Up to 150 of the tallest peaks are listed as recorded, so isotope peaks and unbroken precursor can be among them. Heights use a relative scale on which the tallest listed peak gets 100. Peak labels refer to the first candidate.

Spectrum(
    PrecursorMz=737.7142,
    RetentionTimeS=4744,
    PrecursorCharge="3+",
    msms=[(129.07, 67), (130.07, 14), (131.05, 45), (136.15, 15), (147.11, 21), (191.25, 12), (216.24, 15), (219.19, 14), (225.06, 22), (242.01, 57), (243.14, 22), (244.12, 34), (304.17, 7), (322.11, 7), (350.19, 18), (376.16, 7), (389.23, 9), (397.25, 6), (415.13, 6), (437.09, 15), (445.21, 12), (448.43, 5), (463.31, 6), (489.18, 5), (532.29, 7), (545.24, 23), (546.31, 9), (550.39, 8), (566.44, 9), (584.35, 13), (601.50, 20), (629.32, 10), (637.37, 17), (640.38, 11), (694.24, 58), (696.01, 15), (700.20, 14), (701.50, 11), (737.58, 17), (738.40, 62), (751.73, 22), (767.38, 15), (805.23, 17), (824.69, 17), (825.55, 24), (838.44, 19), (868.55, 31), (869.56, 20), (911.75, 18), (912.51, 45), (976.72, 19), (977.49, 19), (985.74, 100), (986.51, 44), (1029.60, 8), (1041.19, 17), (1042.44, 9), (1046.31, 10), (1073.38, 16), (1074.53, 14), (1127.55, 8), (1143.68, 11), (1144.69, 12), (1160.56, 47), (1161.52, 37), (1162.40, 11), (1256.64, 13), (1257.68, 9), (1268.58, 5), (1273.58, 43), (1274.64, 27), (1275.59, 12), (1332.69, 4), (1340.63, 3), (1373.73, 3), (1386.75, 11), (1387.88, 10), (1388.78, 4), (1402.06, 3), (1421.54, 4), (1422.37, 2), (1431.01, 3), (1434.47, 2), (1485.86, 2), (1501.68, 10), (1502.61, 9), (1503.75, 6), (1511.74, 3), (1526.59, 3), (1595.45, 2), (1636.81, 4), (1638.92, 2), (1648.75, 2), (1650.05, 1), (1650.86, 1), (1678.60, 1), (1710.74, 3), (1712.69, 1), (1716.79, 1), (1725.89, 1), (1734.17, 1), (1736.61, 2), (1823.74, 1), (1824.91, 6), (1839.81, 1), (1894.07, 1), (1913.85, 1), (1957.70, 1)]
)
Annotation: 147.11 = y1 | 131.05 = y2^2 | 445.21 = y4 | 601.50 = y5 | 415.13 = y7^2 | 1073.38 = y9 | 1160.56 = y10 | 1273.58 = y11 | 637.37 = y11^2 | 1386.75 = y12 | 694.24 = y12^2 | 1501.68 = y13 | 751.73 = y13^2 | 1648.75 = y14 | 550.39 = y14^3 | 868.55 = y15^2 | 911.75 = y16^2 | 985.74 = y17^2 | 242.01 = b2 | 389.23 = b3 | 1511.74 = b13 | 129.07 = y1-H2O | 584.35 = y5-NH3 | 1256.64 = y11-NH3 | 225.06 = b2-NH3 | 545.24 = b5-H2O | 700.20 = y18^3 or y6 | 976.72 = b17^2 or y17-H2O^2 | 546.31 = b5-H2O iso1 | 1074.53 = y9 iso1 | 1161.52 = y10 iso1 | 1257.68 = y11-NH3 iso1 | 1274.64 = y11 iso1 | 1387.88 = y12 iso1 | 1502.61 = y13 iso1
Match: IQFSSFDILSDEEVRQGLK, probability 99%
Formula: C98H155N25O33; Monoisotopic mass: 2210.1219 Da; Mass error: -0.5 ppm; Neutral mass: 2210.121 Da; Order not fixed by the main ion series: I1-Q2, D11-E12, Q16-G17

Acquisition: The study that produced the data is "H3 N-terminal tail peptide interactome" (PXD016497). Species of origin: Xenopus laevis. Protease used: trypsin. Recorded with HCD fragmentation (instrument: Orbitrap Fusion). The fragment scans are low resolution (about ±0.5 m/z).